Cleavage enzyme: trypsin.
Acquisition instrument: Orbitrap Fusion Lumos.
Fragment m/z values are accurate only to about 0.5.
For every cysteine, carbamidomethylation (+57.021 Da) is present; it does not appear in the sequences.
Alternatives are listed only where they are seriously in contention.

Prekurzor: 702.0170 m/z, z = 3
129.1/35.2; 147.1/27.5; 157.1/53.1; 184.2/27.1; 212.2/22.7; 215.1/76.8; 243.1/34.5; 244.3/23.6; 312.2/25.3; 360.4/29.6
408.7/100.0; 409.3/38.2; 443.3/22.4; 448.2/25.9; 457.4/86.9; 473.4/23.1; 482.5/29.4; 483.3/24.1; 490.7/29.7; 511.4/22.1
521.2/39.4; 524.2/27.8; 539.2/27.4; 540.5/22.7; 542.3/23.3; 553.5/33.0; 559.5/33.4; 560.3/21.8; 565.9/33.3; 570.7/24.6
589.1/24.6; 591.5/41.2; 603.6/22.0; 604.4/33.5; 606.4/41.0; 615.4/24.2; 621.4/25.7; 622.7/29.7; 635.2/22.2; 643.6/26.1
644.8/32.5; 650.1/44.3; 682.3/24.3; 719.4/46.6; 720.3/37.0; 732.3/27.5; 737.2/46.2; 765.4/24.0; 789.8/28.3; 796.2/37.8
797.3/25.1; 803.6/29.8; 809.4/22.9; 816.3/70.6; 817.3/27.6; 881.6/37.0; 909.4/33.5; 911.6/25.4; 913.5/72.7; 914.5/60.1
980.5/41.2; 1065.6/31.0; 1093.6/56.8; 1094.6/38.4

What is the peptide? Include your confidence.
ALNNNNRNS(ph)IPPPTISSSK (high)

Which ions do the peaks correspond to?
y1-H2O	129.1
y1	147.1
a2	157.1
y7 2+	360.4
y9 2+	457.4
b9-H3PO4 2+	490.7
y5	521.2
b11 2+	644.8
y7	719.4
y13 2+	732.3
y14 2+	789.8
y8	816.3
y8 13C	817.3
b8 or y17-H3PO4 2+	911.6
y9	913.5

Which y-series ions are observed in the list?
y1, y5, y7, y8, y9, y13 and y14.

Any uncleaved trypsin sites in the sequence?
Yes; the enzyme missed 1, after R7.

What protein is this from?
Protein GIS4 (GIS4, Q04233), residues 145 to 163.